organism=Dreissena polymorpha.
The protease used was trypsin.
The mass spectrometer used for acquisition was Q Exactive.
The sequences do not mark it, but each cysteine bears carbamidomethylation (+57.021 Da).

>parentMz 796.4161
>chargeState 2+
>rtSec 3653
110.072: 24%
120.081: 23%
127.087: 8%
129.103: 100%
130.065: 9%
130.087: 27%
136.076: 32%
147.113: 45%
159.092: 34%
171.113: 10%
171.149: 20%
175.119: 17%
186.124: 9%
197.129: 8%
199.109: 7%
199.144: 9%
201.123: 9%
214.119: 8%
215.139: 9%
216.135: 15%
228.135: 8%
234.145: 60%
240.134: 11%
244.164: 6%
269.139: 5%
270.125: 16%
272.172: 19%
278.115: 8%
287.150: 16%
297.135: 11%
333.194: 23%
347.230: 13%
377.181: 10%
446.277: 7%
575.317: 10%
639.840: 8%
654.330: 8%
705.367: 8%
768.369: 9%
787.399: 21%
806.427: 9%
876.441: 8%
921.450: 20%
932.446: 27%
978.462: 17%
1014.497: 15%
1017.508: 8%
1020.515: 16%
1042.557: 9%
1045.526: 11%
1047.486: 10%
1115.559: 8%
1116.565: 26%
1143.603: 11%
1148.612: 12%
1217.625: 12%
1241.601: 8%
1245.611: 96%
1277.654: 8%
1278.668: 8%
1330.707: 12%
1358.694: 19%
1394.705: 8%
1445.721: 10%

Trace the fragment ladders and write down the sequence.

Precursor: m/z 796.4161; charge: 2+; neutral mass: 1590.818 Da.

Reading the y ions from the C-terminus, with water plus a proton (19.018) as the start:
y1 147.113: +128.095 = K
y2 234.145: +87.032 = S
y3 347.230: +113.085 = L/I
y? 1278.668: +931.438 = a stretch that the mass alone does not identify
From the last y ion up to MH+: 313.16 = a stretch that the mass alone does not identify

Stepping through the b ions from the N-terminus, beginning from a proton (1.007):
b2 199.144: +198.137 = a mass that would fit V + V
b? 932.446: +733.302 = a stretch that the mass alone does not identify
b? 1045.526: +113.080 = L/I
b? 1116.565: +71.039 = A
b? 1245.611: +129.046 = E
b? 1358.694: +113.083 = L/I
b? 1445.721: +87.027 = S
(MH+ - H2O) less the final b ion: 128.09 = K

Joining the ladders at b 199.144 and y 1278.668: 115.02 = D
Joining the ladders at b 932.446 and y 1278.668: 618.28 = a stretch that the mass alone does not identify

The steps fix {198.137}D{618.28}LAELSK, where a mass stands for residues that they leave open. Mass does not tell L from I, so L stands for either.

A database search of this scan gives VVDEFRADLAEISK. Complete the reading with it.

Gap 198.137 -> VV (198.137)
Gap 618.28 -> EFRAD (618.276)
Total: 1590.825 Da calculated, 1590.818 Da from the precursor.

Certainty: 0.90
Interpreted peaks:
mz,ion
147.113,y_1
234.145,y_2
347.230,y_3
575.317,y_10^2
1278.668,y_11
639.840,y_11^2
199.144,b_2
932.446,b_8
1045.526,b_9
1116.565,b_10
1245.611,b_11
1358.694,b_12
1445.721,b_13
129.103,y_1-H2O
130.087,y_1-NH3
216.135,y_2-H2O
171.149,a_2
1330.707,a_12
201.123,internal-IS
120.081,immonium F